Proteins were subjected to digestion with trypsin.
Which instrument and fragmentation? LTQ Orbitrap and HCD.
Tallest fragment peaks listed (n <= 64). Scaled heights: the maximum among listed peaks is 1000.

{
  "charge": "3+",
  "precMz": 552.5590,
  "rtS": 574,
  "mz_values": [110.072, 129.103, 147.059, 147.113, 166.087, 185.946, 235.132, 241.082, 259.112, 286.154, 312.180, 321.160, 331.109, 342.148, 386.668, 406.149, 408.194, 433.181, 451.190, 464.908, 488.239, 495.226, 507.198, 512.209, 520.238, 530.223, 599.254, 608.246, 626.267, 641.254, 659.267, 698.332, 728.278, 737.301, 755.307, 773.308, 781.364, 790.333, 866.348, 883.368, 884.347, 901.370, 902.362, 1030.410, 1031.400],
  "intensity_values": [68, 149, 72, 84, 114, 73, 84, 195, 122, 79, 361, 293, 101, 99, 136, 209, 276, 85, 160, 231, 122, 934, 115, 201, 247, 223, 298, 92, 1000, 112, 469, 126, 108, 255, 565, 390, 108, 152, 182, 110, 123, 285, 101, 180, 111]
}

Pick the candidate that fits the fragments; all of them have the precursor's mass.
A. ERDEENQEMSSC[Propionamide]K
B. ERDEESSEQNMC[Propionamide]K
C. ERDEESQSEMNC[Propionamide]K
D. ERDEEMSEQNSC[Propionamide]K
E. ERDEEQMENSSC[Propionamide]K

Candidate A, ERDEENQEMSSC[Propionamide]K.

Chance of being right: 0.90
Fragment matches: 147.113 y1 +K; 321.160 y2 +C[Propionamide]; 408.194 y3 +S; 495.226 y4 +S; 626.267 y5 +M; 755.307 y6 +E; 883.368 y7 +Q; 286.154 b2 +ER; 530.223 b4 +DE; 659.267 b5 +E; 773.308 b6 +N; 901.370 b7 +Q; 451.190 b7²⁺; 1030.410 b8 +E; 129.103 y1-H2O; 737.301 y6-H2O; 866.348 y7-NH3; 433.181 y7-H2O²⁺; 512.209 b4-H2O; 641.254 b5-H2O; 884.347 b7-NH3; 507.198 b8-NH3²⁺